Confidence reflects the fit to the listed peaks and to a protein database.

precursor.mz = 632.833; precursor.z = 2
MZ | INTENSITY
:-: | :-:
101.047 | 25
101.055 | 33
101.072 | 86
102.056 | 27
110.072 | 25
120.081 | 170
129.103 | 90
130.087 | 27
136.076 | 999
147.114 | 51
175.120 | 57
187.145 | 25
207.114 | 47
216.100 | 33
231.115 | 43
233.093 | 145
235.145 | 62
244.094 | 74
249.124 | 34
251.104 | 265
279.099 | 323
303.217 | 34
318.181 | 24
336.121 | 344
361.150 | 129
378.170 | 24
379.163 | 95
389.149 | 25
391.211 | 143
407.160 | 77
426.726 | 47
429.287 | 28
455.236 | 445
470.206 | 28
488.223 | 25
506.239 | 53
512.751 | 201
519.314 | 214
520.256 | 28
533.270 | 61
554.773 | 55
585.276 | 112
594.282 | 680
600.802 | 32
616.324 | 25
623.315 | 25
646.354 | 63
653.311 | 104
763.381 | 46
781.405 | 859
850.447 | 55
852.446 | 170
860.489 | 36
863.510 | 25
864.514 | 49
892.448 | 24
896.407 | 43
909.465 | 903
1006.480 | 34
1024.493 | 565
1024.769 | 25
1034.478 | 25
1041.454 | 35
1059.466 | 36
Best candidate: EFQTILSQNGK [probable, 90%]
Modifications: none; Calculated monoisotopic mass: 1263.6459 Da; Intensity explained: 8%; Bonds covered: 5 of 10; Species: Saccharomyces cerevisiae; Observed mass: 1263.651 Da; Residues whose order the peaks leave open: E1-Q3, T4-I5, S7-Q8, N9-G10
Fragment assignments: imm(F) = 120.081; y1-H2O = 129.103; imm(Q) = 101.072; y6 = 646.354; y5 = 533.270; y1 = 147.114; y8 = 860.489; a2 = 249.124; y1-NH3 = 130.087; a1 = 102.056; y3 = 318.181

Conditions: Source species: Saccharomyces cerevisiae. Sample details: material: mitochondria; genotype: fmp40 deletion; method: Orbitrap Exploris 480, DDA positive mode. Protease used: trypsin. Fragmentation | HCD.